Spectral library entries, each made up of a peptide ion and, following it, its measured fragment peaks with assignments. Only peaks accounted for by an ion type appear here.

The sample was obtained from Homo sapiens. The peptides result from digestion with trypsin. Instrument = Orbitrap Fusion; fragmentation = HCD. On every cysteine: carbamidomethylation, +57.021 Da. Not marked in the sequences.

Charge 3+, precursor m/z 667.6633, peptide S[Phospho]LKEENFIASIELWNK
- {120.080, 100%} (immonium F)
- {129.101, 21%} (y1-H2O+)
- {159.091, 19%} (immonium W)
- {261.156, 28%} (y2+)
- {311.205, 13%} (b3-H3PO4+)
- {415.706, 12%} (b7-H3PO4++)
- {447.232, 20%} (y3+)
- {560.321, 17%} (y4+)
- {683.332, 27%} (b6-H3PO4+)
- {689.357, 21%} (y5+)
- {781.304, 19%} (b6+)
- {830.401, 20%} (b7-H3PO4+)
- {889.462, 14%} (y7+)
- {960.512, 21%} (y8+)
Posterior probability: 99%